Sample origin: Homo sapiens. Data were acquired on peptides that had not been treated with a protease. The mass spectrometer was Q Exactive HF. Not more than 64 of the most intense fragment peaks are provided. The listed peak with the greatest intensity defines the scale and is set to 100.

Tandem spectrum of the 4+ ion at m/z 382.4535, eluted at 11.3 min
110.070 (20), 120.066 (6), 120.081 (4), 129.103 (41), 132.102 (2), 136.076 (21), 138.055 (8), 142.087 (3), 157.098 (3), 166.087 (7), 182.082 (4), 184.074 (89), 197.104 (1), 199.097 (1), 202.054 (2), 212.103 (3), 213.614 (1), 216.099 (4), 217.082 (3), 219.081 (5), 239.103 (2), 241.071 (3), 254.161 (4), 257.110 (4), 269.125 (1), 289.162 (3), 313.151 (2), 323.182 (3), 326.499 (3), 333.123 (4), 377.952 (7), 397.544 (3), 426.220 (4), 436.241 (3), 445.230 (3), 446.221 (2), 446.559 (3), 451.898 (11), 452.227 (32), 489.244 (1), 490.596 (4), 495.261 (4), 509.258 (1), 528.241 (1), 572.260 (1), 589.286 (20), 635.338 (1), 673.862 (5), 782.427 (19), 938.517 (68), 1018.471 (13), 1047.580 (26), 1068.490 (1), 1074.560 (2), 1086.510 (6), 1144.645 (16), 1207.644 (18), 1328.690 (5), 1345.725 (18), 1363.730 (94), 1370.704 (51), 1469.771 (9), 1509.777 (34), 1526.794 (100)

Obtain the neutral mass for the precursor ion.
Taking the proton mass 1.00728 off the m/z and then multiplying by 4 gives 1525.785 Da.

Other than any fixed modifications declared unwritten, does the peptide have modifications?
No reportable modification.

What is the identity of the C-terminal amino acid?
Tyrosine (Y).

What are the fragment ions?
182.082 y1; 239.103 y2; 452.227 y4; 589.286 y5; 1086.510 y9; 1370.704 y11; 1469.771 y12; 490.596 y12+++; 157.098 b2; 938.517 b8; 1345.725 b12; 572.260 y5-NH3; 1068.490 y9-H2O; 1328.690 b12-NH3; 129.103 a2; 377.952 prec-H2O++++; 1526.794 prec; 110.070 imm. H; 136.076 imm. Y

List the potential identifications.
GVKRPREDHGRGY
Confidence: 99%

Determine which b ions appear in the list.
b2, b8 and b12.